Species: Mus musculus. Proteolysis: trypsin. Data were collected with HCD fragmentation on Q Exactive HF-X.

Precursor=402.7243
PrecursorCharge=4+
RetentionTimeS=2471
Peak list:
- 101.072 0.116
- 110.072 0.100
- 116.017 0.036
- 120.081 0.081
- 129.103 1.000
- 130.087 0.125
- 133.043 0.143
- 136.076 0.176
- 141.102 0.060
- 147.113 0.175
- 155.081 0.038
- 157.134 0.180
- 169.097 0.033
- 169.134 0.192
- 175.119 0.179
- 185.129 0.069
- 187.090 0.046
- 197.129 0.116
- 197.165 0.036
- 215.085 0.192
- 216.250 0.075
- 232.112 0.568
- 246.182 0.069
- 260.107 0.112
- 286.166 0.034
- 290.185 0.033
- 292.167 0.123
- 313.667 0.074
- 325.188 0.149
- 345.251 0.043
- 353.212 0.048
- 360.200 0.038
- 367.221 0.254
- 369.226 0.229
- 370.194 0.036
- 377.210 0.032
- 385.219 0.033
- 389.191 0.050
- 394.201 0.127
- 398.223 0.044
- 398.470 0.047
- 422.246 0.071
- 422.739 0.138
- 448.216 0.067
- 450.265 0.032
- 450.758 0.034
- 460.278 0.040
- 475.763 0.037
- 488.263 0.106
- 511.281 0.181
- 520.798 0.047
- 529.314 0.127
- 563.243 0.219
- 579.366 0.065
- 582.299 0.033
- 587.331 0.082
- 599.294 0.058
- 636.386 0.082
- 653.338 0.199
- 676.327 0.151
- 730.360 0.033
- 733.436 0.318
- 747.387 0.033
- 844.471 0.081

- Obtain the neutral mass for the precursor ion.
  That works out to 1606.868 Da: (m/z − 1.00728) × 4.

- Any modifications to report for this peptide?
  Yes. To report: carbamidomethylation on C1.

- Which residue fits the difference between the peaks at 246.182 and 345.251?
  A gap of 99.069 fits valine (V), residue mass 99.068.

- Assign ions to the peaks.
  101.07  Q immonium
110.07  H immonium
129.10  y1-H2O
130.09  y1-NH3
133.04  a1
136.08  Y immonium
147.11  y1
232.11  a2
246.18  y2
260.11  b2
290.19  y5²⁺
325.19  int(PVQ)
345.25  y3
353.21  y10³⁺
367.22  y7²⁺
389.19  int(PGPH)
398.22  precursor-H2O⁴⁺
398.47  precursor-NH3⁴⁺
422.74  y8-NH3²⁺
450.27  y12³⁺
488.26  int(PGPHV)
520.80  y10-NH3²⁺
529.31  y10²⁺
579.37  y5
587.33  int(PGPHVV)
636.39  y6
730.36  b6-NH3
733.44  y7
747.39  b6
844.47  y8-NH3

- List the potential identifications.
  1) C[Carbamidomethyl]VYKPVQPGPHVVK (prob. 99%)

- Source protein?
  Filamin-B (Flnb, Q80X90), residues 416 to 429.

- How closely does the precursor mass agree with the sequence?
  The mass error is +1.7 ppm, as the calculated m/z is 402.7236.

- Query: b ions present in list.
  b2 and b6.